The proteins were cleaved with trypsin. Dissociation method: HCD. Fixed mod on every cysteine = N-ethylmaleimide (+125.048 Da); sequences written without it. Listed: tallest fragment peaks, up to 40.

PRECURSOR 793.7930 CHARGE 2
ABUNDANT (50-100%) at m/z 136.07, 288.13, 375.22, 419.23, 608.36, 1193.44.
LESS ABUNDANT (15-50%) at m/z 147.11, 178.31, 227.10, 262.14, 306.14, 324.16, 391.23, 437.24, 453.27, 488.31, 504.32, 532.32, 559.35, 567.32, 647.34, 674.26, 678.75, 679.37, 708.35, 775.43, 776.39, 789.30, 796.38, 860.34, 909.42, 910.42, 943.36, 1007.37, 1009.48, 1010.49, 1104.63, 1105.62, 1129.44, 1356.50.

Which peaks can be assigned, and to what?
y1 +K at 147.11 | y4 +CCA at 674.26 | y5 +D at 789.30 | y6 +A at 860.34 | y7 +M(+15.99) at 1007.37 | y9 +GE at 1193.44 | y10 +Y at 1356.50 | y10++ at 678.75 | y7-CH4SO at 943.36 | y9-CH4SO at 1129.44 | imm(Y) at 136.07

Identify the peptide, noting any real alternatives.
ETYGEM(+15.99)ADCCAK (99%)